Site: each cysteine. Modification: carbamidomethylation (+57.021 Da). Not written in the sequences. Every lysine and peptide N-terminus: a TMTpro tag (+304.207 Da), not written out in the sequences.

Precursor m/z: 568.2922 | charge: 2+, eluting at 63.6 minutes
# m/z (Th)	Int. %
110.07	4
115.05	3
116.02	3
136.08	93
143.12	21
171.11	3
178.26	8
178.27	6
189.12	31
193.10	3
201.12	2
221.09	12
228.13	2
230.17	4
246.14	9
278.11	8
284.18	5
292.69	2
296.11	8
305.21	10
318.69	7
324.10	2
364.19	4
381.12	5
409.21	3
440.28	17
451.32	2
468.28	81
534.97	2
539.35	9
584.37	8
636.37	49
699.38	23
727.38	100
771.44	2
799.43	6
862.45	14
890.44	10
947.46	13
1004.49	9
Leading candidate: YVCYGGL
P(correct): 99%
Modified residues: only the fixed ones
Molecular formula: C46[13C]7H79N9[15N]2O14S
Precursor error: -0.5 ppm
Explained intensity: 78%
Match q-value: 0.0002
Protein match: Succinate-semialdehyde dehydrogenase, mitochondrial (Aldh5a1, Q8BWF0)
Position in protein: 517-523
Species: Mus musculus
Interpreted peaks:
- b3, 727.38
- imm(Y), 136.08
- b1, 468.28
- y2, 189.12
- a3, 699.38
- a1, 440.28
- a4, 862.45
- b5, 947.46
- int YG, 221.09
- b4, 890.44
- tag ion, 305.21
- a2, 539.35
- b6, 1004.49
- y3, 246.14
- int CY-CO, 296.11
- int YGG, 278.11
- int CYG, 381.12
- int GG, 115.05
- int YG-CO, 193.10
- y2-H2O, 171.11
- y4, 409.21
- int CY, 324.10
- y3-H2O, 228.13

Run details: Taxonomy: Mus musculus. Experimental condition: material: heart. Proteins were cut into peptides with trypsin. Mass spectrometer: Orbitrap Fusion Lumos. Fragmentation method: HCD.